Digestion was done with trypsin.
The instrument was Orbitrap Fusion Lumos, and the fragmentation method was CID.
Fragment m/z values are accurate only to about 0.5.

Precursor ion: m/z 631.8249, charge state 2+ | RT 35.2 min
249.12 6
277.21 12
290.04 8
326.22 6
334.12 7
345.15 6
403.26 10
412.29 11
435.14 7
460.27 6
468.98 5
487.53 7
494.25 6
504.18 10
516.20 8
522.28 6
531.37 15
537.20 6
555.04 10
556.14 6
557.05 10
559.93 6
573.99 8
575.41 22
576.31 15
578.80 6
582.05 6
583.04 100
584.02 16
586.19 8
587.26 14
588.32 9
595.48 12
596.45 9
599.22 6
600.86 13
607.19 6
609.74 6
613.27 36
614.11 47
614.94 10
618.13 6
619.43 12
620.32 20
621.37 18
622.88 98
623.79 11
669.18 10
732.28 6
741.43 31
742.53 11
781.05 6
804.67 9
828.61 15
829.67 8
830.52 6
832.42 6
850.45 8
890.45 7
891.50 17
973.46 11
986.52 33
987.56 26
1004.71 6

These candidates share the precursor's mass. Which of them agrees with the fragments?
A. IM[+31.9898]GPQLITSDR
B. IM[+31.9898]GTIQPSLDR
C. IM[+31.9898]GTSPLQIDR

Answer: C, IM[+31.9898]GTSPLQIDR. How many b and y ions does each candidate match? 8 for A, 11 for B and 15 for C.

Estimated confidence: 90%
Interpreted peaks: 249.12 (a2); 277.21 (b2); 290.04 (y2); 334.12 (b3); 403.26 (y3); 435.14 (b4); 504.18 (b5-H2O); 522.28 (b5); 531.37 (y4); 575.41 (y10²⁺); 619.43 (b6); 622.88 (precursor-H2O²⁺); 732.28 (b7); 741.43 (y6); 742.53 (y6+i); 828.61 (y7); 829.67 (y7+i); 973.46 (b9); 986.52 (y9); 987.56 (y9+i)